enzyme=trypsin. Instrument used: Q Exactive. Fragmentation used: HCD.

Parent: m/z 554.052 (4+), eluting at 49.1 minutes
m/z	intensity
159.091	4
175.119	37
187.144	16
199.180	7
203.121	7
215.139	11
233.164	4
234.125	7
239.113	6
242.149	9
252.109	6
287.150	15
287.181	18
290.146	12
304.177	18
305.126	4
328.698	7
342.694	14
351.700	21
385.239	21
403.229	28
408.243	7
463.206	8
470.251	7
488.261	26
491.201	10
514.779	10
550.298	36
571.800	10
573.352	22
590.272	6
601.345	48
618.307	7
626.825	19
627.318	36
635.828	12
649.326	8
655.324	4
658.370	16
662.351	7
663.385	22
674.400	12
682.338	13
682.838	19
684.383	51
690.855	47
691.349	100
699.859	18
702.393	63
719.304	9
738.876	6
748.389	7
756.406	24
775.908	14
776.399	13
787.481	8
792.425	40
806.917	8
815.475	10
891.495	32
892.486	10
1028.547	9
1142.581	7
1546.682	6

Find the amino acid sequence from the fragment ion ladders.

The precursor's neutral mass is 2212.179 Da, given m/z 554.052 and charge 4+.

y ladder (C-terminus first), start = water + proton (19.018):
y1 175.119: +156.101 = R
y2 290.146: +115.027 = D
y3 403.229: +113.083 = L/I
y4 550.298: +147.069 = F
y5 663.385: +113.087 = L/I
y6 792.425: +129.040 = E
y7 891.495: +99.070 = V
y8 1028.547: +137.052 = H
Taking the last y ion from MH+ leaves 1184.64 = a gap (residues unknown)

The b ions, taken from the N-terminus, build up from a proton (1.007):
b2 304.177: +303.170 = a mass that would fit F + R
b4 488.261: +184.084 = a mass that would fit P + S
b5 601.345: +113.084 = L/I
b6 702.393: +101.048 = T
b7 815.475: +113.082 = L/I

b 815.475 plus y 1028.547 differs from the neutral mass plus two protons by 370.17 = a gap (residues unknown)

Combined: <303.170><184.084>LTL<370.17>HVELFLDR. These steps give only the mass of each gap. Leu and Ile weigh the same, so both are written L.

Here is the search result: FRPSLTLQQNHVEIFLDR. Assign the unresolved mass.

- FR: calculated 303.170, observed 303.170
- PS: calculated 184.085, observed 184.084
- QQN: calculated 370.160, observed 370.17
Calculated mass 2212.175 Da; observed 2212.179 Da.

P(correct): 99%
What each peak is:
175.119 y1
187.144 int. LT-CO
215.139 int. LT
242.149 int. LQ
252.109 int. NH
287.150 b2-NH3
290.146 y2
304.177 b2
342.694 b6-H2O 2+
351.700 b6 2+
403.229 y3
408.243 b7 2+
470.251 b4-H2O
488.261 b4
514.779 y8 2+
550.298 y4
571.800 y9 2+
573.352 a5
601.345 b5
626.825 y10-H2O 2+
627.318 y10-NH3 2+
635.828 y10 2+
663.385 y5
674.400 a6
684.383 b6-H2O
690.855 y11-H2O 2+
691.349 y11-NH3 2+
699.859 y11 2+
702.393 b6
756.406 y12 2+
775.908 b13 2+
787.481 a7
792.425 y6
806.917 y13 2+
815.475 b7
891.495 y7
1028.547 y8